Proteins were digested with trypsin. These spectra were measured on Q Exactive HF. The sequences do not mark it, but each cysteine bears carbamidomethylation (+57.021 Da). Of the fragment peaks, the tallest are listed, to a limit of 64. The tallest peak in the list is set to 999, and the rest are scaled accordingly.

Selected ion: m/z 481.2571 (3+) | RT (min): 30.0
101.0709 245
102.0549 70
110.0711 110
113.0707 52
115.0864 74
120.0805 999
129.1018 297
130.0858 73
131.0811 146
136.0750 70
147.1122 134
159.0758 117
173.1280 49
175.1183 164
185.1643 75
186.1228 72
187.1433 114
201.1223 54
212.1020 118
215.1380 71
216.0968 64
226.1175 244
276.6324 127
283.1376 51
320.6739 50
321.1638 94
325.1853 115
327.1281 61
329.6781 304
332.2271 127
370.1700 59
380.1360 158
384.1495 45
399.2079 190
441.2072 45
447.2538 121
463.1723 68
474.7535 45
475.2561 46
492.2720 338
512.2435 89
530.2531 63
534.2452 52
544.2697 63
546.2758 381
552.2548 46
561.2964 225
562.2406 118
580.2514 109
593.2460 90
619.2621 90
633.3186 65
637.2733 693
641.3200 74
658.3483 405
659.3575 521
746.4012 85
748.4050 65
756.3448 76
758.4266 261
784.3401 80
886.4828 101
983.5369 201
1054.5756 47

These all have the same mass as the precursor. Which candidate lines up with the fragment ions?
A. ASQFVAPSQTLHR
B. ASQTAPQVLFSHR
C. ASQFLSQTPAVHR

B; ASQTAPQVLFSHR. b and y ions matched: 2 for A, 10 for B and 2 for C.

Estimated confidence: secure
Peaks accounted for: y1 = 175.1183; y3 = 399.2079; y4 = 546.2758; y5 = 659.3575; y6 = 758.4266; y7 = 886.4828; y8 = 983.5369; y8^2+ = 492.2720; y9 = 1054.5756; b2 = 159.0758; b4-H2O = 370.1700; b5-H2O = 441.2072; a2 = 131.0811; int(PQV) = 325.1853; imm Q = 101.0709; imm H = 110.0711; imm F = 120.0805